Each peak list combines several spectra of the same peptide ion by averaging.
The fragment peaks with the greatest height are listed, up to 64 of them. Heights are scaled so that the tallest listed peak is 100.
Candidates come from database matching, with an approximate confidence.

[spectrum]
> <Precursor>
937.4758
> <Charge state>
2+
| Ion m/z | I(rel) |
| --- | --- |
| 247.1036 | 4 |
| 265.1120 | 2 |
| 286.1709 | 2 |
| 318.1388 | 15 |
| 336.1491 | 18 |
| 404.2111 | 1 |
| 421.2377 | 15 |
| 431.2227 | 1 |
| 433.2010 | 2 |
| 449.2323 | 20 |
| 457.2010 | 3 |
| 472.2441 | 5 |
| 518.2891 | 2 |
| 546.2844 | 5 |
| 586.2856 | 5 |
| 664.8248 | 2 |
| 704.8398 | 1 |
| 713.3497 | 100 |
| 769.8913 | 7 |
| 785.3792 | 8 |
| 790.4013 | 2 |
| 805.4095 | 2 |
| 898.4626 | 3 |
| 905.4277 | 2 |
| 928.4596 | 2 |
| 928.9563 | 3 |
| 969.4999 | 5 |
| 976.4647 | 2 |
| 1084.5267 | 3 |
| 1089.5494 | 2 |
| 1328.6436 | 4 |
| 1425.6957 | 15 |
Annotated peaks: 472.2441 [y4] | 586.2856 [y5] | 785.3792 [y7] | 898.4626 [y8] | 969.4999 [y9] | 1084.5267 [y10] | 1328.6436 [y12] | 664.8248 [y12^2] | 1425.6957 [y13] | 713.3497 [y13^2] | 769.8913 [y14^2] | 805.4095 [y15^2] | 265.1120 [b2] | 336.1491 [b3] | 449.2323 [b4] | 546.2844 [b5] | 790.4013 [b7] | 905.4277 [b8] | 976.4647 [b9] | 1089.5494 [b10] | 704.8398 [y13-NH3^2] | 247.1036 [b2-H2O] | 318.1388 [b3-H2O] | 431.2227 [b4-H2O] | 421.2377 [a4] | 518.2891 [a5] | 928.4596 [precursor-H2O^2] | 928.9563 [precursor-NH3^2] | 286.1709 [internal-TAL] | 457.2010 [internal-PPFD]
ID: YTALPPFDAIAQNPEAR
Posterior probability: 99%
Monoisotopic mass: 1872.9370 Da; Matched intensity: 99%; Cleavages seen: 10 of 16; Order taken from the database: Y1-T2, P6-F7, A11-Q12, P14-R17

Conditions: Species: Zea mays. MS/MS fragmentation: CID.